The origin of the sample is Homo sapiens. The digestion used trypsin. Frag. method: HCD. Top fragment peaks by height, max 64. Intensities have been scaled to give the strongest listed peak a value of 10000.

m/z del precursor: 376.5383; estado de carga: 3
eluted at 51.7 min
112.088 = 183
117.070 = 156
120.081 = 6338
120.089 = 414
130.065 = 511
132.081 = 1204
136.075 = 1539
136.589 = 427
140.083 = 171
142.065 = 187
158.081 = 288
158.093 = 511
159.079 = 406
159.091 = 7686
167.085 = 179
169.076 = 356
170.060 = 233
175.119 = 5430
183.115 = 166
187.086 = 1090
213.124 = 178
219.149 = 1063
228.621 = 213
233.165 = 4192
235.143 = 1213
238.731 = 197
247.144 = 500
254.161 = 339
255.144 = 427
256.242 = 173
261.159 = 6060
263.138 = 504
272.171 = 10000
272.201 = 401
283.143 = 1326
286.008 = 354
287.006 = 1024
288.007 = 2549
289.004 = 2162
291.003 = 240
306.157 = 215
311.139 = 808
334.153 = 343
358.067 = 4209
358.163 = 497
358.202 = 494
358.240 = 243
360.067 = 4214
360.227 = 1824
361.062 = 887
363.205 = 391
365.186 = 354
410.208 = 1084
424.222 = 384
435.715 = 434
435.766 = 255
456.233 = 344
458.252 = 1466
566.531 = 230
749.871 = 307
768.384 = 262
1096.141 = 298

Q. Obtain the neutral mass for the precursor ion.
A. Taking the proton mass 1.00728 off the m/z and then multiplying by 3 gives 1126.593 Da.

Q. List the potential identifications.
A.
* IFVYFWPR (0.95)

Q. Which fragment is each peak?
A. 175.12 = y1 | 272.17 = y2 | 136.59 = y2 2+ | 458.25 = y3 | 768.38 = y5 | 261.16 = b2 | 360.23 = b3 | 158.09 = y1-NH3 | 254.16 = y2-H2O | 255.14 = y2-NH3 | 233.17 = a2 | 219.15 = int FV-CO | 235.14 = int VY-CO | 247.14 = int FV | 263.14 = int VY | 283.14 = int YF-CO | 306.16 = int FW-CO | 311.14 = int YF | 334.15 = int FW | 410.21 = int FVY | 112.09 = imm(R-NH3) | 120.08 = imm(F) | 136.08 = imm(Y) | 159.09 = imm(W)

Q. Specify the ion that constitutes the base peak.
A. Ion y2 is the peak at m/z 272.171: the last 2 residues (PR), charge 1+.

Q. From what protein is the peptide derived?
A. Ectonucleoside triphosphate diphosphohydrolase 7 (ENTPD7, Q9NQZ7), residues 97 to 104.

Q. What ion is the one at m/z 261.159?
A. m/z 261.159 represents b2, namely the first 2 residues (IF), charge 1+.

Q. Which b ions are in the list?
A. b2 and b3.